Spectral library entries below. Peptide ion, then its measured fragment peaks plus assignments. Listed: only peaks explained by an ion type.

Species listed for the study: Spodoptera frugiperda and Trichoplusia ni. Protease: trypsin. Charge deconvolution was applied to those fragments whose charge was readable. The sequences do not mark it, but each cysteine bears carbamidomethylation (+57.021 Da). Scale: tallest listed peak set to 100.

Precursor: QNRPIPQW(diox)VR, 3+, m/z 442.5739
112.0872	12	immonium R-NH3
158.0924	18	y1-NH3
175.1190	97	y1
257.1610	13	y2-NH3
274.1868	76	y2
382.1836	93	b3-NH3
399.2080	31	b3
444.1884	9	internal PQW(diox)
474.2462	14	y3-H2O
479.2357	15	b4-NH3
492.2567	45	y3
496.2625	16	b4
591.3348	21	b5-H2O
592.3229	45	b5-NH3
603.2897	25	y4-NH3
620.3144	34	y4
700.3409	24	y5-NH3
717.3672	100	y5
1197.6512	9	y9
Confidence: probable, 90%

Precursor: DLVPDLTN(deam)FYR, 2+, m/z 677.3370
120.0809	22	immonium F
136.0756	12	immonium Y
175.1190	23	y1
201.1233	100	a2
229.1181	77	b2
312.1548	21	internal VPD
326.1714	7	internal PDL
338.1823	5	y2
485.2510	30	y3
600.2786	8	y4
701.3257	19	y5
814.4086	44	y6
929.4348	30	y7
1026.4886	94	y8
Confidence: confident, 99%

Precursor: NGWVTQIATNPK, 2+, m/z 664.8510
129.1023	9	y1-H2O
130.0863	5	y1-NH3
144.0767	4	a2
147.1127	9	y1
157.1335	29	internal IA-CO
159.0916	100	immonium W
172.0715	11	b2
173.1284	3	internal VT-CO
185.1284	11	internal IA
201.1230	3	internal VT
226.1547	6	y2-H2O
230.1135	10	internal TQ
244.1089	7	internal GW
244.1654	26	y2
311.1711	4	internal VTQ-H2O
313.1860	4	y6-H2O++
329.1819	3	internal VTQ
330.1550	5	a3
340.1364	3	b3-H2O
341.1247	13	b3-NH3
341.1816	7	y3-NH3
343.1970	5	internal TQI
358.1510	56	b3
358.2077	14	y3
414.2341	4	internal TQIA
440.1913	2	b4-NH3
442.2287	3	y4-NH3
457.2210	3	b4
459.2563	12	y4
530.2933	19	y5
643.3768	14	y6
754.4097	4	y7-NH3
771.4352	8	y7
872.4827	37	y8
953.5352	3	y9-H2O
971.5520	25	y9
Confidence: confident, 99%

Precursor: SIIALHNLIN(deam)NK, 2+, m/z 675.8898
110.0716	48	immonium H
129.1024	100	y1-H2O
130.0865	22	y1-NH3
147.1129	33	y1
173.1286	69	a2
183.1129	9	b2-H2O
201.1235	55	b2
244.1292	12	y2-NH3
261.1558	34	y2
314.2074	19	b3
365.1918	12	internal LHN
376.1825	16	y3
385.2453	11	b4
478.2760	9	internal LHNL
716.3939	8	y6
749.4356	8	b7
853.4542	16	y7
1037.5697	7	y9
Confidence: probable, 95%